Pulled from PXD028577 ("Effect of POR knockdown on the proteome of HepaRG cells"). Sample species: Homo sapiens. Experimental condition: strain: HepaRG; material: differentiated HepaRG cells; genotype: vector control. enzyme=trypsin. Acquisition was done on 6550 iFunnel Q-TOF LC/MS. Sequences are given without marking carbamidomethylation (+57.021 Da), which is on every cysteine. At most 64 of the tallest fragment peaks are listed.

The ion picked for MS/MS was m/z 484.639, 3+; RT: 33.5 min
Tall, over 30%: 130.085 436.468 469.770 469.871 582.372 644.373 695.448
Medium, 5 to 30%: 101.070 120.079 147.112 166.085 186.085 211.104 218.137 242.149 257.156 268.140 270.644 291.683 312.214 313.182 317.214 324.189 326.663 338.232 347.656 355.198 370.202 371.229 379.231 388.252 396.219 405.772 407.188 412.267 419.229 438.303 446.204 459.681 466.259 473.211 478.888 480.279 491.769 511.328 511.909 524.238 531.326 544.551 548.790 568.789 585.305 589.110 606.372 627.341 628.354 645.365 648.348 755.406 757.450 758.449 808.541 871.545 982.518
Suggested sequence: RLAAVALINAAIQK
Reliability: 0.99
Lower-ranked matches: nothing close
Matched intensity: 35%
Bond coverage: 7 of 13
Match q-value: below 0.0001
Protein's organism: Homo sapiens
Fragment matches:
y1: 147.112
y3: 388.252
y6: 644.373
y7: 757.450
y7²⁺: 379.231
b4: 412.267
b5: 511.328
b6: 582.372
b6²⁺: 291.683
b7: 695.448
b8: 808.541
y1-NH3: 130.085
y3-NH3: 371.229
y5-NH3²⁺: 257.156
y6-NH3: 627.341
internal AAV: 242.149
imm(Q): 101.070